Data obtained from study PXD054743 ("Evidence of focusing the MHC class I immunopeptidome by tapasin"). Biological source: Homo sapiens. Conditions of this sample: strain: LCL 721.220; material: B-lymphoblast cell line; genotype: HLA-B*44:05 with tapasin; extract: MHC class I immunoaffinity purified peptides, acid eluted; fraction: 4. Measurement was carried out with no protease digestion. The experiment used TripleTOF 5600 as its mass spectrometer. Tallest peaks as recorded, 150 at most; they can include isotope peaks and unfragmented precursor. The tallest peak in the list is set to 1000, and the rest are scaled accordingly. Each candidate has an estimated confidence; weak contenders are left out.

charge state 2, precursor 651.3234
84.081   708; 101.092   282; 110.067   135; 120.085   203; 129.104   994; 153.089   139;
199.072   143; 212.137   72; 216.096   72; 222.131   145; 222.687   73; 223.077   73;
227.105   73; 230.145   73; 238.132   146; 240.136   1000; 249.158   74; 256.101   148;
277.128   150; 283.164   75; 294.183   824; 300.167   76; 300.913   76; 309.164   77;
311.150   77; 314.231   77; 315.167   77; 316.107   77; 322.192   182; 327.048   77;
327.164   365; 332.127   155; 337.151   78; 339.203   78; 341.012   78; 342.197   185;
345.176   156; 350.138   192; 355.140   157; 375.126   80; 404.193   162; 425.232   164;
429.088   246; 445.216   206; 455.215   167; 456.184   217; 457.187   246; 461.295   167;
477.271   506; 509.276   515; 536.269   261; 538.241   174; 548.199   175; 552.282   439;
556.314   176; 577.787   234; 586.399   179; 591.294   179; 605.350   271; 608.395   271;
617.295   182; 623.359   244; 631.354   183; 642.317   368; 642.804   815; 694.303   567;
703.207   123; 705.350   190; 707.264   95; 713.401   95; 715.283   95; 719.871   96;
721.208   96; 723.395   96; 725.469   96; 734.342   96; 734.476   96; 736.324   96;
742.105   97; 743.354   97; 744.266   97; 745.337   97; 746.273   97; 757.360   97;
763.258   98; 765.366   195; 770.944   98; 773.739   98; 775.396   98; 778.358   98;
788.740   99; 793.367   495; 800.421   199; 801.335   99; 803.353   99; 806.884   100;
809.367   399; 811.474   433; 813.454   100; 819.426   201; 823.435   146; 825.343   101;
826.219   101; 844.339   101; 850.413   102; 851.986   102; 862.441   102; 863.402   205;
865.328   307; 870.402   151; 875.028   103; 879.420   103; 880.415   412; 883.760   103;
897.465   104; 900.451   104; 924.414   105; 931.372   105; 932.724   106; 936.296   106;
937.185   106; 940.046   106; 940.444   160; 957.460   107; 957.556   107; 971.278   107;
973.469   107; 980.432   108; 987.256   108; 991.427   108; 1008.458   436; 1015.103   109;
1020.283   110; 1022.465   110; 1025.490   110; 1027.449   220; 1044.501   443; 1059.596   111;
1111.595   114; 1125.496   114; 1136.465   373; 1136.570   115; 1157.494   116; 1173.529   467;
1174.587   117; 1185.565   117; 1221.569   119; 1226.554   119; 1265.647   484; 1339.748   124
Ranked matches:
* KESSFDVSQKF - 99%
Mods: none
Calculated mass: 1300.6299 Da
Error: +1.8 ppm
Explained intensity: 30%
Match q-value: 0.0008
Protein: Centriolar and ciliogenesis-associated protein HYLS1 (HYLS1, Q96M11)
Protein positions: 144-154
Species: Homo sapiens
Observed mass: 1300.632 Da
Stretches of unproven order: S4-D6
Identified fragments:
* 84.081 = immonium K-NH3
* 230.145 = a2
* 240.136 = b2-H2O
* 294.183 = y2
* 315.167 = int. VSQ
* 327.164 = b3-H2O
* 345.176 = b3
* 509.276 = y4
* 642.317 = precursor-H2O++
* 642.804 = precursor-NH3++
* 694.303 = b6
* 705.350 = y6-H2O
* 793.367 = b7
* 880.415 = b8
* 940.444 = y8-NH3
* 957.460 = y8
* 991.427 = b9-NH3
* 1008.458 = b9
* 1044.501 = y9
* 1136.570 = b10
* 1173.529 = y10